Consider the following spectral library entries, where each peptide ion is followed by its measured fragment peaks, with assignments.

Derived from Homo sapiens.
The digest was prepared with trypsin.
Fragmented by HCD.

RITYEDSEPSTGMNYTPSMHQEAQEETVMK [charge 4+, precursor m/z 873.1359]
mz:102.055; y:0.11; annotation:immonium E
mz:104.053; y:0.07; annotation:immonium M
mz:110.071; y:0.18; annotation:immonium H
mz:129.102; y:0.10; annotation:y1-H2O
mz:130.086; y:0.09; annotation:y1-NH3
mz:136.076; y:0.09; annotation:immonium Y
mz:147.113; y:0.16; annotation:y1
mz:157.097; y:0.06; annotation:PS-CO internal
mz:185.092; y:0.11; annotation:PS internal
mz:185.166; y:0.07
mz:250.120; y:0.08
mz:262.139; y:0.11
mz:268.130; y:0.09
mz:278.153; y:0.11; annotation:y2
mz:451.266; y:0.06
mz:479.262; y:0.22
mz:534.301; y:0.08; annotation:b4
mz:548.263; y:0.11
mz:564.352; y:0.08
mz:592.346; y:0.22
mz:607.313; y:0.06; annotation:y5
mz:663.350; y:0.12; annotation:b5
mz:665.308; y:0.07; annotation:y11^2
mz:701.824; y:0.08
mz:702.319; y:0.34
mz:757.834; y:0.10
mz:766.341; y:0.08
mz:766.843; y:0.25
mz:778.373; y:0.26; annotation:b6
mz:822.868; y:0.35; annotation:y14^2
mz:832.699; y:0.16; annotation:y22^3
mz:847.393; y:0.15; annotation:b7-H2O
mz:863.912; y:0.11
mz:864.406; y:0.15; annotation:y7
mz:864.896; y:0.09; annotation:y15-NH3^2
mz:865.399; y:0.21; annotation:b7
mz:892.397; y:0.06
mz:953.426; y:0.08
mz:954.921; y:0.10; annotation:y16^2
mz:966.450; y:0.19; annotation:a8
mz:969.458; y:0.08
mz:994.446; y:1.00; annotation:b8
mz:1011.930; y:0.12; annotation:y17^2
mz:1012.445; y:0.17
mz:1021.448; y:0.08
mz:1064.485; y:0.08; annotation:y9
mz:1077.971; y:0.07
mz:1100.478; y:0.13
mz:1105.975; y:0.10; annotation:y19^2
mz:1106.479; y:0.15; annotation:y19^2 M+1
mz:1151.490; y:0.09
mz:1152.490; y:0.25
mz:1153.489; y:0.44
mz:1157.511; y:0.08
mz:1192.539; y:0.07; annotation:y10
mz:1197.566; y:0.07
mz:1231.522; y:0.09
mz:1248.547; y:0.10; annotation:y22^2
mz:1250.041; y:0.08
mz:1265.578; y:0.11
mz:1266.576; y:0.22
mz:1337.589; y:0.07
mz:1644.716; y:0.07; annotation:y14
mz:1645.717; y:0.09; annotation:y14 M+1
Confidence in the match: confident, 99%